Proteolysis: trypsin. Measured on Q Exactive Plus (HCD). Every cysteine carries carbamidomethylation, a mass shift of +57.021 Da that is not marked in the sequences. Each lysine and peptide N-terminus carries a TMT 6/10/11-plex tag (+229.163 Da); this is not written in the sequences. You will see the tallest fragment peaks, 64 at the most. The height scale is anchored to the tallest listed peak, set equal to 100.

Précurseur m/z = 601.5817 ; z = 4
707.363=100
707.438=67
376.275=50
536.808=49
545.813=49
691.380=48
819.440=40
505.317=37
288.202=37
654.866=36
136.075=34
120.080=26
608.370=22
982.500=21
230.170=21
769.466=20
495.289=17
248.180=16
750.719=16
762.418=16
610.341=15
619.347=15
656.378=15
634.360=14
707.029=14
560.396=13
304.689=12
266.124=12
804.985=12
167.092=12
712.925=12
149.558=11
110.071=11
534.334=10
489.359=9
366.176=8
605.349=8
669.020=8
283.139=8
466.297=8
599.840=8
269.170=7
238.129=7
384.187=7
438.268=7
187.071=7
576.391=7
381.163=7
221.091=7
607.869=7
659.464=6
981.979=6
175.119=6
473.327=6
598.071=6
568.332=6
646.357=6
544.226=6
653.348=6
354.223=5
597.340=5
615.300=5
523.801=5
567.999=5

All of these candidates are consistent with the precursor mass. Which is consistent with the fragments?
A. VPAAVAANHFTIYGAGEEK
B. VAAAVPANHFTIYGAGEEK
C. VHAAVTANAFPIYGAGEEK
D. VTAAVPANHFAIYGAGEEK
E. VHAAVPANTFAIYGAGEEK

E, which is VHAAVPANTFAIYGAGEEK.

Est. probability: 0.99
Peak labels:
- 110.071: imm H
- 120.080: imm F
- 136.075: imm Y
- 187.071: int. GE
- 221.091: int. YG
- 230.170: tag ion
- 269.170: b3++
- 283.139: int. PAN
- 304.689: b4++
- 354.223: b5++
- 376.275: y1
- 384.187: int. PANT
- 438.268: b7++
- 466.297: b2
- 495.289: b8++
- 505.317: y2
- 536.808: b9-H2O++
- 545.813: b9++
- 608.370: b4
- 610.341: b10-H2O++
- 619.347: b10++
- 634.360: y3
- 646.357: b11-NH3++
- 654.866: b11++
- 691.380: y4
- 707.438: b5
- 762.418: y5
- 819.440: y6
- 982.500: y7